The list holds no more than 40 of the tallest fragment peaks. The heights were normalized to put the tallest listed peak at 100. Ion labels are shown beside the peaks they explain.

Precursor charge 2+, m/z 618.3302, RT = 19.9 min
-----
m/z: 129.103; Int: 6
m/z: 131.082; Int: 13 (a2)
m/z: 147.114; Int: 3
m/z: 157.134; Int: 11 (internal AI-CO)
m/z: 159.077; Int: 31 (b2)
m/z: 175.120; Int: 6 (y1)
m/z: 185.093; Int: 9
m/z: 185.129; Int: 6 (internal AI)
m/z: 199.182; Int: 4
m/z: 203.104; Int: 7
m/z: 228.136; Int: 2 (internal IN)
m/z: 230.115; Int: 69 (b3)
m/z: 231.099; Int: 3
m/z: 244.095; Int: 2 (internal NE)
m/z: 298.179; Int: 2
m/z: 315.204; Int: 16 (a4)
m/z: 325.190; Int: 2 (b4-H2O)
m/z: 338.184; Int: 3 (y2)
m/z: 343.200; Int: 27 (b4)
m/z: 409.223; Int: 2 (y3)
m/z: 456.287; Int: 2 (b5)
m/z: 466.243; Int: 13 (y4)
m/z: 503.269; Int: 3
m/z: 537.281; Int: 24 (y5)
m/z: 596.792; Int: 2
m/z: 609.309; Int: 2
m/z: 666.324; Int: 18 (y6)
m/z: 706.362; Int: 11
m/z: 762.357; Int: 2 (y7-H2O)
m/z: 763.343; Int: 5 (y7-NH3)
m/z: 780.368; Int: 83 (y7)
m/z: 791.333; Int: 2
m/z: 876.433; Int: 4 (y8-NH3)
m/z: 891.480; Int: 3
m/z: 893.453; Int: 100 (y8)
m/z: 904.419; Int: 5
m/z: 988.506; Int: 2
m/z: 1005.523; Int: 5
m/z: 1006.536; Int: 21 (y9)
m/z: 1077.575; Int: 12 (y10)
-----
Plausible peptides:
- SAAIINEAGAYR	90%
Mods: none; Monoisotopic mass: 1234.6306 Da; Mass error: +12.3 ppm; Share of listed intensity explained: 87%; Bonds covered: 10 of 11; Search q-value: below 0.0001; Measured neutral mass: 1234.646 Da
Looks chimeric with: TENGKPFWEK (2+), giving 147.114 (y1), 231.099 (b2), 609.309 (y4), 706.362 (y5), 891.480 (y7), 1005.523 (y8)

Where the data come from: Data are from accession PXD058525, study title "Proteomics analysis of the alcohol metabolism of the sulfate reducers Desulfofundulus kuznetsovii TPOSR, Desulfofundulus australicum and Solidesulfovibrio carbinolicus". Conditions of this sample: material: cells; genotype: wild type; treatment: electron donor: ethanol; dose: 20 mM; medium: sulfate basal medium with cobalt and vitamin B12; time: mid-exponential phase. Cleavage enzyme: trypsin. For these measurements the instrument was Orbitrap Exploris 480 and fragmentation was done by HCD.